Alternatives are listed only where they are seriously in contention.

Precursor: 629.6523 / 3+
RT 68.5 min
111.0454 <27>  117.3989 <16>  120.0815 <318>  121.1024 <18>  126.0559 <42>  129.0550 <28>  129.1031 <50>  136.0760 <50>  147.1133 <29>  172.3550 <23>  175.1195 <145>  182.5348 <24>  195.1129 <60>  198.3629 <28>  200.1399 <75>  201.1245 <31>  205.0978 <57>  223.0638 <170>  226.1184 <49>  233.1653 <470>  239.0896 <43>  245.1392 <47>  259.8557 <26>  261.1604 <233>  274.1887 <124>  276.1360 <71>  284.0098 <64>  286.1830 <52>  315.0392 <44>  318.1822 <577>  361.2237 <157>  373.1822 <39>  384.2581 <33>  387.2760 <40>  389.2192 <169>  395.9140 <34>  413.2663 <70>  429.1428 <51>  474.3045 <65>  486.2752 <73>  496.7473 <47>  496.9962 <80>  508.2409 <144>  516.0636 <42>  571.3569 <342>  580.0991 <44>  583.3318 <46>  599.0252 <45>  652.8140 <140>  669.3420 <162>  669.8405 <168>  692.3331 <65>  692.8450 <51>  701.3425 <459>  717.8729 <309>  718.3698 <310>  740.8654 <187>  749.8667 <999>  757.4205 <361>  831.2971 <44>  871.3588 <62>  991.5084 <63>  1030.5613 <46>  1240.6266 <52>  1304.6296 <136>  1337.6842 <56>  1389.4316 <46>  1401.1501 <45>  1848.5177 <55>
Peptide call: IFGAPPPSESM(ox)EGPSLVR (confident, 99%)
Modified residues: oxidation on M11
Calculated mass: 1885.9244 Da
Bond coverage: 11 of 17
From protein: Activator of basal transcription 1 (ABT1, Q9ULW3)
Location: 253-270
Taxon: Homo sapiens
Order not shown by the fragments: I1-F2, P7-M11, E12-G13
Explained peaks: 175.1195 is y1, 274.1887 is y2, 387.2760 is y3, 474.3045 is y4, 571.3569 is y5, 286.1830 is y5++, 757.4205 is y7, 1304.6296 is y12, 652.8140 is y12++, 701.3425 is y13++, 749.8667 is y14++, 261.1604 is b2, 318.1822 is b3, 389.2192 is b4, 486.2752 is b5, 583.3318 is b6, 1240.6266 is y12-CH4SO, 669.3420 is y13-CH4SO++, 692.3331 is y13-H2O++, 717.8729 is y14-CH4SO++, 740.8654 is y14-H2O++, 233.1653 is a2, 361.2237 is a4, 195.1129 is internal-PP, 201.1245 is internal-SL, 205.0978 is internal-FG, 226.1184 is internal-GAP, 276.1360 is internal-FGA, 508.2409 is internal-PPPSE, 120.0815 is Imm-F, 669.8405 is y13-CH4SO++ 13C, 718.3698 is y14-CH4SO++ 13C

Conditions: The origin of the sample is Homo sapiens. Proteins were proteolysed with trypsin. The technique used to fragment the peptides was HCD.